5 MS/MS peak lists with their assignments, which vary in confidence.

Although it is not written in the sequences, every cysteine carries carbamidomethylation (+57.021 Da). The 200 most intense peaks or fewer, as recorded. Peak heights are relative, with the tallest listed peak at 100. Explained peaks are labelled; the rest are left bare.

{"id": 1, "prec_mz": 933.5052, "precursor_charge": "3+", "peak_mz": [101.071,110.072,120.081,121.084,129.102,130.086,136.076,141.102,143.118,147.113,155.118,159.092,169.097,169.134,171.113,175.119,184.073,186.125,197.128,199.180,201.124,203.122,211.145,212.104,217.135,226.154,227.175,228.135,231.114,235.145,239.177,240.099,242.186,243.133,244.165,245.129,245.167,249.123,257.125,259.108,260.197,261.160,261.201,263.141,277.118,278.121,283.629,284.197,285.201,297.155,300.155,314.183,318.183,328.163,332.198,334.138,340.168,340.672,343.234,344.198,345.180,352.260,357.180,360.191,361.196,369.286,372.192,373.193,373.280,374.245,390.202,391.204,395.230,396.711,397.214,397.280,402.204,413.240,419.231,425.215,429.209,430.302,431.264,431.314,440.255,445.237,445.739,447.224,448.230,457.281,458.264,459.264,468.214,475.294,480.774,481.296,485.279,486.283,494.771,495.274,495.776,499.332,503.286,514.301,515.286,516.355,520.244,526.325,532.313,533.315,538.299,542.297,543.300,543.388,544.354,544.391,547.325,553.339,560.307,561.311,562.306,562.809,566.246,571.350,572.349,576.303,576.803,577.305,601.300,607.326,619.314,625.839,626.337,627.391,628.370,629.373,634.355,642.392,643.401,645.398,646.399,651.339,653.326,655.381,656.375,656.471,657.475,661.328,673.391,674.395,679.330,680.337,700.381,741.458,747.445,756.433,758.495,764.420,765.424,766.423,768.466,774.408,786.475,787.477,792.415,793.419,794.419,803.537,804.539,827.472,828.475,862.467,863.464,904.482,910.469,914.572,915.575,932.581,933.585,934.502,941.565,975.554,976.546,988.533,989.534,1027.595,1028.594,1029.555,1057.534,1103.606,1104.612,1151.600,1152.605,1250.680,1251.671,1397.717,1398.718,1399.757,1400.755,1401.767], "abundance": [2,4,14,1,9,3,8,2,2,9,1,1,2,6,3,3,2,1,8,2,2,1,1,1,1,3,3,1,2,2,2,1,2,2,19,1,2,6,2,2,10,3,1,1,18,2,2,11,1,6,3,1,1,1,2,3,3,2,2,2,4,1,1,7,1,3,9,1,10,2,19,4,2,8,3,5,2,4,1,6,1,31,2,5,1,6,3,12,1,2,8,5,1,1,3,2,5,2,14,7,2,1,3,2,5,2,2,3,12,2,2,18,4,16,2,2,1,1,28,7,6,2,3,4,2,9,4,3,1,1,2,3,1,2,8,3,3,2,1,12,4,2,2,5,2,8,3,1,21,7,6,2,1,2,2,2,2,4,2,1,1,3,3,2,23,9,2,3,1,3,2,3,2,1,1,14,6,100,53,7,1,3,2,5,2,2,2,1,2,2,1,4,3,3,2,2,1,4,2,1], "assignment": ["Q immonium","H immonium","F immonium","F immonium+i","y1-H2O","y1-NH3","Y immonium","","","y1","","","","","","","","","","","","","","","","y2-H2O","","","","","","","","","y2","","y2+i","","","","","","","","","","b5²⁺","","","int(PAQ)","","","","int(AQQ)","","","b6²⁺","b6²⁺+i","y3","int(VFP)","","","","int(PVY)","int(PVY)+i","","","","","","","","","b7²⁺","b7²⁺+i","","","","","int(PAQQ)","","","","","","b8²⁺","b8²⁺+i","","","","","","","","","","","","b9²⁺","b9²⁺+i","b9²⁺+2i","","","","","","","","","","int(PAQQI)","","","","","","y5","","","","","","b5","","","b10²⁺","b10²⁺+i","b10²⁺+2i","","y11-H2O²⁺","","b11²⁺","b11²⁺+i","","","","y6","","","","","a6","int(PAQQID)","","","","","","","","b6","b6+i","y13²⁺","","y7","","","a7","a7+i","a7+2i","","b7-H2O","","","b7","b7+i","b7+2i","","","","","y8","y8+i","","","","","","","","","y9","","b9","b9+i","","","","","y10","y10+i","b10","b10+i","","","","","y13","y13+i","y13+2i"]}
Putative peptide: HGFSHLLPVYVFPAQQIDLSGFVPK isolated at M+2
Match confidence: near certain
Other contenders: none
PTMs: none
Theoretical neutral mass: 2795.4799 Da
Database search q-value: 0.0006

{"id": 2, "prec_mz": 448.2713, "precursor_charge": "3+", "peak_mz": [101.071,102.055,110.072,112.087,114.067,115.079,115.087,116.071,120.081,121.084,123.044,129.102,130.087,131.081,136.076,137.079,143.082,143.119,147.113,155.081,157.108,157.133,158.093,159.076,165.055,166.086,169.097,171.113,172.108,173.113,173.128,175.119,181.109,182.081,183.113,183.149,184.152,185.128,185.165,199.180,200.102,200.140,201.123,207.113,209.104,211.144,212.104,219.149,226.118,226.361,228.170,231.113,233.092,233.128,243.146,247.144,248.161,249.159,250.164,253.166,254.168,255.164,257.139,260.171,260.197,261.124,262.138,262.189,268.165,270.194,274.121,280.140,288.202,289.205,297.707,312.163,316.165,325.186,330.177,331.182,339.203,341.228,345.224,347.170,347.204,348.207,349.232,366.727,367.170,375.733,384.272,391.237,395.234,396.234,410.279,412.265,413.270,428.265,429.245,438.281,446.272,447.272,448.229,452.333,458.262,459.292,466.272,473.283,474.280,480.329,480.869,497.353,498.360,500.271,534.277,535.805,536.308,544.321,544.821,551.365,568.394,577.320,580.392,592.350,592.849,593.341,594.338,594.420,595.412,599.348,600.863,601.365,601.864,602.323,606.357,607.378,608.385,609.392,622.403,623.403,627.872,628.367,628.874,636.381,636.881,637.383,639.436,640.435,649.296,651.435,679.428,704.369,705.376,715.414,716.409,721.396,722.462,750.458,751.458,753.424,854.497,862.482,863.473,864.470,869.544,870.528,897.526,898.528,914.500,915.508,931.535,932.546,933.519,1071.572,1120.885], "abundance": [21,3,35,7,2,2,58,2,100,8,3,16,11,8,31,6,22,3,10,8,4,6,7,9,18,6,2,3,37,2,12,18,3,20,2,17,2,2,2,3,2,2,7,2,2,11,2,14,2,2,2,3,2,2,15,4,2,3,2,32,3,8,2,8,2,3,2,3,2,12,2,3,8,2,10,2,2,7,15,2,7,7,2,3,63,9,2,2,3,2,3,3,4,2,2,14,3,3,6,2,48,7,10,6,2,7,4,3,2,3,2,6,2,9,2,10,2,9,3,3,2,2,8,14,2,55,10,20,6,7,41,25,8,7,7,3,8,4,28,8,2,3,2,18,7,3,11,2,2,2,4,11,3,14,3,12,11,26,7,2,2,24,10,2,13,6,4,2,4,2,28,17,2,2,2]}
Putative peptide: no confident match

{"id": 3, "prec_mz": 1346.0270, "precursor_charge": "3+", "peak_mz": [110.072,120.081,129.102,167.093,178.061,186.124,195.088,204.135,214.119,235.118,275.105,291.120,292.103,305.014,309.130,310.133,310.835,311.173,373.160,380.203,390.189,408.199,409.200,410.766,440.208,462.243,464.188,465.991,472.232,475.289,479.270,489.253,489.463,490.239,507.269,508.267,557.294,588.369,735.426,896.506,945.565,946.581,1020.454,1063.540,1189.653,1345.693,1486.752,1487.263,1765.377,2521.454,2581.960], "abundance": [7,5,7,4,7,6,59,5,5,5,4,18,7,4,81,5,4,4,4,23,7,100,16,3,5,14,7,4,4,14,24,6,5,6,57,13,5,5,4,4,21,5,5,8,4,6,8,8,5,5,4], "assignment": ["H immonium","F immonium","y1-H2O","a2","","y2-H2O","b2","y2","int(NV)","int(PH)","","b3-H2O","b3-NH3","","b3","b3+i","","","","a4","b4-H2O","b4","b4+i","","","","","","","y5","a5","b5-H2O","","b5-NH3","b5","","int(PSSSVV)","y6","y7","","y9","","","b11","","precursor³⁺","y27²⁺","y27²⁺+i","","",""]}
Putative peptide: GHNVVPSSSVVPHN(+0.98)DPTLLFTNAGMNQFKPIFLGTIGK isolated at M+1
Match confidence: long shot
Other contenders: GHNVVPSSSVVPHNDPTLLFTN(+0.98)AGMNQFKPIFLGTIGK isolated at M+1 [long shot]; GHNVVPSSSVVPHNDPTLLFTNAGMN(+0.98)QFKPIFLGTIGK isolated at M+1 [long shot]; GHNVVPSSSVVPHNDPTLLFTNAGMNQ(+0.98)FKPIFLGTIGK isolated at M+1 [long shot]

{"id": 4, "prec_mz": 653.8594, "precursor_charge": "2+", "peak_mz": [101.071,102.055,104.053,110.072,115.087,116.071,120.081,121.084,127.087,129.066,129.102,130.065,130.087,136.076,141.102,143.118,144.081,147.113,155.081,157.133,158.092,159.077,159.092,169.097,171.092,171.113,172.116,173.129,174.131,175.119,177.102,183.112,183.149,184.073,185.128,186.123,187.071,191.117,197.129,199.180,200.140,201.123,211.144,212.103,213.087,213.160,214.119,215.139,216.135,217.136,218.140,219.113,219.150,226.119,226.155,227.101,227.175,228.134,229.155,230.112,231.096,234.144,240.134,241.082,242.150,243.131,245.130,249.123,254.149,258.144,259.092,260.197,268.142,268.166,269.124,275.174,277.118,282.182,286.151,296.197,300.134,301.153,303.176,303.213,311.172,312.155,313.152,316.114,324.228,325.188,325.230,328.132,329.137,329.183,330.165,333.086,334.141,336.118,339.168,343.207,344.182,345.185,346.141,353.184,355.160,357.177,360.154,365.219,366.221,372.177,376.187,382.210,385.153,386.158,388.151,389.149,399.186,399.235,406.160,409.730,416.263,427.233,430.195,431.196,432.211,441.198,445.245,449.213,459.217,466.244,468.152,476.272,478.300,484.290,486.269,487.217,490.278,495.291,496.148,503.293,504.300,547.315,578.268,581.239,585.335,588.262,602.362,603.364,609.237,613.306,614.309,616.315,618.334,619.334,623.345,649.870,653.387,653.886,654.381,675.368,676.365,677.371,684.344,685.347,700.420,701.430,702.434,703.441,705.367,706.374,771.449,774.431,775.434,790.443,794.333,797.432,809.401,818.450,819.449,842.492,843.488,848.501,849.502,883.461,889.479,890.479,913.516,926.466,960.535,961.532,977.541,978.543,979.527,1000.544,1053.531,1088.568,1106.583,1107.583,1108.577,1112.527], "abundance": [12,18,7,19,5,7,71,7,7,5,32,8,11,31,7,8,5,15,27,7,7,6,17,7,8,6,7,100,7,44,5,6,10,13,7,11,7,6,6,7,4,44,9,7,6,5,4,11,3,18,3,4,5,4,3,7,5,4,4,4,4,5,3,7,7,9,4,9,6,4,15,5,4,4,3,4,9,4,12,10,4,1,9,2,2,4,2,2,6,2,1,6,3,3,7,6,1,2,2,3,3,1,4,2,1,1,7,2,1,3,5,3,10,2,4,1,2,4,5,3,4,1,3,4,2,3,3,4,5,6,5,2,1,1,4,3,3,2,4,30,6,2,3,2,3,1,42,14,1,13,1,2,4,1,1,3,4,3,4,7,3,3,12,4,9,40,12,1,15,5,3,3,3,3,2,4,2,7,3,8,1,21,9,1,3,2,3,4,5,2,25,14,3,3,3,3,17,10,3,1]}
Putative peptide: no peptide assigned

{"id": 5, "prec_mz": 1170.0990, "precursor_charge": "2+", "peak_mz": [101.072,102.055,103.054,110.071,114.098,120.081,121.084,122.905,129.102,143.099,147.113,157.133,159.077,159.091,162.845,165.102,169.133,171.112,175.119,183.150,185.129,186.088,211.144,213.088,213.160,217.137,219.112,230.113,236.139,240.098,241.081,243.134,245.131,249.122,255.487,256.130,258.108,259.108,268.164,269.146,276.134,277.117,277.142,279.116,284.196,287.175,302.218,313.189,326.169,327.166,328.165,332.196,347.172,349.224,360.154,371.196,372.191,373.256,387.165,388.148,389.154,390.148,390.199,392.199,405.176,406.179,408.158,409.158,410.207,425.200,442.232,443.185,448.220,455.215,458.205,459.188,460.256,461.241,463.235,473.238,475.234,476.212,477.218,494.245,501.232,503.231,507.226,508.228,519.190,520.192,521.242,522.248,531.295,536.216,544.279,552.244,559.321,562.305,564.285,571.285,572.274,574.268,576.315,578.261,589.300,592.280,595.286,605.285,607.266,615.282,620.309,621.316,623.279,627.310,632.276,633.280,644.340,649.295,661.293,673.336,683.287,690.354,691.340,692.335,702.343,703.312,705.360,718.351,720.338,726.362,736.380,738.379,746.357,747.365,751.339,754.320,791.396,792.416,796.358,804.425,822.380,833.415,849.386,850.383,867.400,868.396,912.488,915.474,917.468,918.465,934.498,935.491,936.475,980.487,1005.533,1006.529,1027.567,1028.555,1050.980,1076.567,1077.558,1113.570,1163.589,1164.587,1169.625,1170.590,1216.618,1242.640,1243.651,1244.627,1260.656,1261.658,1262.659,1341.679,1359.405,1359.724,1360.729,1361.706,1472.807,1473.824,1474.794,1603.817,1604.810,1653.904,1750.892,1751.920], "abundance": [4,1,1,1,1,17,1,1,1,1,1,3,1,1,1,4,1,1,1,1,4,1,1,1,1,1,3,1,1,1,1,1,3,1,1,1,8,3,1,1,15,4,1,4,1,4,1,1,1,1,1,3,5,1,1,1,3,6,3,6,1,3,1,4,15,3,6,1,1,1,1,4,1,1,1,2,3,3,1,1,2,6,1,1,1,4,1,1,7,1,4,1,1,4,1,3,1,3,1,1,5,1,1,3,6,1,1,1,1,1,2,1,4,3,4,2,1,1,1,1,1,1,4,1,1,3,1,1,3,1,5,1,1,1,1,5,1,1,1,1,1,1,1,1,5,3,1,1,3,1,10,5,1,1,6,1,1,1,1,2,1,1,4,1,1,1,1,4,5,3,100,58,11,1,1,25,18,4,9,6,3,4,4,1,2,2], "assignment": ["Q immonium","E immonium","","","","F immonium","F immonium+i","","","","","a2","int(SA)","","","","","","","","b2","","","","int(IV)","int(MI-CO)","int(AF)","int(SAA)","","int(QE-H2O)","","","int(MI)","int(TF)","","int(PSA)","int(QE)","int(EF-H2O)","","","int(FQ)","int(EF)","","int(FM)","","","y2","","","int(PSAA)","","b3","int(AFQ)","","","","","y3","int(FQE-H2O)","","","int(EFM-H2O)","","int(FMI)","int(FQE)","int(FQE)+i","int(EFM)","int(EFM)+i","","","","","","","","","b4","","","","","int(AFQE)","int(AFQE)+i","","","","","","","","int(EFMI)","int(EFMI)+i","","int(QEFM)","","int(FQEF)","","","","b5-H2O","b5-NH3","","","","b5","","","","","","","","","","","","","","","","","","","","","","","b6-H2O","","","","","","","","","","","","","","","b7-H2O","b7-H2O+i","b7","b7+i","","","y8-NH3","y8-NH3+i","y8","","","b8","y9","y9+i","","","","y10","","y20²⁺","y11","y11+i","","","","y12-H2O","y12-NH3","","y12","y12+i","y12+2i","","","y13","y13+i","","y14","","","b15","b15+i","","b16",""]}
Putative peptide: LAFQEFMIVPSAAPTFSEALR(+14.02)
Match confidence: likely
Other contenders: LAFQEFMIVPSAAPTFSE(+14.02)ALR [long shot]
Same sequence; the site is what is uncertain.

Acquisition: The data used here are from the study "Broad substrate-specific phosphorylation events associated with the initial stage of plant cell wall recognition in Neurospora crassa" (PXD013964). Species sampled: Neurospora crassa. Digestion: trypsin. Acquisition was done on Q Exactive.